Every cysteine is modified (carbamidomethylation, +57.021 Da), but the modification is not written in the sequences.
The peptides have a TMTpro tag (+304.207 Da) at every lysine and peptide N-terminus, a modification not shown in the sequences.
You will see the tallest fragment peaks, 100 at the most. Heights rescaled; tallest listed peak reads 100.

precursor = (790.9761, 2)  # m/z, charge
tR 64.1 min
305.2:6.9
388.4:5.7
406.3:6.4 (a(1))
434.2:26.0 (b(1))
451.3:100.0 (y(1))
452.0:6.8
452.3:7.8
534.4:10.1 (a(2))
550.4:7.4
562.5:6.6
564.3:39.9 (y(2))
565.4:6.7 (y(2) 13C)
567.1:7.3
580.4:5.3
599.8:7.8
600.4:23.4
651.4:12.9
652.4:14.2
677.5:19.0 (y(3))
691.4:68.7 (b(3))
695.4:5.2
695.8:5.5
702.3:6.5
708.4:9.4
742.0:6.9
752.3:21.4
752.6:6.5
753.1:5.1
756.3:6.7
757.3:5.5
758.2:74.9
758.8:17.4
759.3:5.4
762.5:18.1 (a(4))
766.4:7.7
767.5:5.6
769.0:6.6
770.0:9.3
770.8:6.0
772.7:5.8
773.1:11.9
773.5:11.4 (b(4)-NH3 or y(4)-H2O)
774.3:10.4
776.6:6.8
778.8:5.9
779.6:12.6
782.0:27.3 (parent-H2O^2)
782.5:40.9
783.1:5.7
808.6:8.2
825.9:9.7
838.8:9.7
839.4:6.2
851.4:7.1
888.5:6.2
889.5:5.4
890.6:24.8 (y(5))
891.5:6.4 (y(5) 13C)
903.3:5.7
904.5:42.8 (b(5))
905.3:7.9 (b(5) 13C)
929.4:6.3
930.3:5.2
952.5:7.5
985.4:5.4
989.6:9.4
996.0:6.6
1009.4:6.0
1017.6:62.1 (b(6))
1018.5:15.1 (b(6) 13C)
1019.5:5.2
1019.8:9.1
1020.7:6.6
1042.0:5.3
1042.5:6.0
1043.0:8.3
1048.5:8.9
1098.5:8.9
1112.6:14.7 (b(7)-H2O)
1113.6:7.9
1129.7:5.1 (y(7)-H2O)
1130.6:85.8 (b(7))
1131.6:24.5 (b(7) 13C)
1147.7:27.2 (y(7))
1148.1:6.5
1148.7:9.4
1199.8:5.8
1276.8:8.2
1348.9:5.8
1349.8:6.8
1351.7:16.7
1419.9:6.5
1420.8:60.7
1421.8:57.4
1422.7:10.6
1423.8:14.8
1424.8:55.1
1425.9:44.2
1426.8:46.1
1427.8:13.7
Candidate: EQEVNILK, very strong
Mods: only the fixed ones; Monoisotopic mass: 1579.9431 Da; Precursor error: -3.4 ppm; Bonds covered: 5 of 7; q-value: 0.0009; Stretches of unproven order: Q2-E3, V4-N5

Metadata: This one is from Homo sapiens. Recorded for this sample: material: cultured cells; mixed conditions: mesothelioma patient-derived cell lines 7T, 8T, 13T and healthy primary control cells. Proteins were proteolysed with trypsin. For these measurements the instrument was Orbitrap Fusion Lumos and fragmentation was done by CID. The fragment scans are low resolution (about ±0.5 m/z).